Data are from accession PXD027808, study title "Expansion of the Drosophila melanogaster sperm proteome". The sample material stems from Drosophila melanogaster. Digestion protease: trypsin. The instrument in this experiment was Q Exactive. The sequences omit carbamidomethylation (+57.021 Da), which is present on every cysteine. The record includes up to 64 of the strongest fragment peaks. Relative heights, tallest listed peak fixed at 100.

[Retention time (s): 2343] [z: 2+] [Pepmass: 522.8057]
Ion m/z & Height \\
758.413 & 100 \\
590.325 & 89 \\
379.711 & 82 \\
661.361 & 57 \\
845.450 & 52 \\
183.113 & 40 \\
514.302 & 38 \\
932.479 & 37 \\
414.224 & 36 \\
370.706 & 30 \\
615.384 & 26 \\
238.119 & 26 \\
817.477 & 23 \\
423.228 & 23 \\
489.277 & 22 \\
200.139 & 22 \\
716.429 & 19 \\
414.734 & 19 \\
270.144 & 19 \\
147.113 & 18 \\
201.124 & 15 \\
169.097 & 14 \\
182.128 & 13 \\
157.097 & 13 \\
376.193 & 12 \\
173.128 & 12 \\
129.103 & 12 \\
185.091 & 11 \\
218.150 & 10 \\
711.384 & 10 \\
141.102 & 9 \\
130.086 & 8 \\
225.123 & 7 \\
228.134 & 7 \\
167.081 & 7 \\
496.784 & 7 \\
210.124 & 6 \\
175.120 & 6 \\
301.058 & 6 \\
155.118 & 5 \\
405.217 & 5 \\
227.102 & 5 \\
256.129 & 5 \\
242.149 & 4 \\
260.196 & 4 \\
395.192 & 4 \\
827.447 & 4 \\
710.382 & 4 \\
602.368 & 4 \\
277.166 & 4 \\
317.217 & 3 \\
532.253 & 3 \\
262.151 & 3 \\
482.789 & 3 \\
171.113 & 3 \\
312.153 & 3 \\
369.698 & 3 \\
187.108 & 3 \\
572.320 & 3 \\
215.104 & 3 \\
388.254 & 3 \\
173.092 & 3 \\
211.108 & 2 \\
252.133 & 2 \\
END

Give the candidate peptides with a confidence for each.
QVTTGGLAVAK (prob. 99%)

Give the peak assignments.
129.103 y1-H2O, 130.086 y1-NH3, 147.113 y1, 200.139 a2, 201.124 y2-NH3, 210.124 b2-H2O, 211.108 b2-NH3, 218.150 y2, 228.134 b2, 242.149 int. GLA, 312.153 b3-NH3, 317.217 y3, 388.254 y4, 615.384 y7, 710.382 b8-H2O, 716.429 y8, 817.477 y9
Likely interfering peptide: LSSPATLNSR (2+, m/z 523.28): 175.120 y1, 262.151 y2, 376.193 y3, 489.277 y4, 590.325 y5, 661.361 y6, 758.413 y7, 845.450 y8, 932.479 y9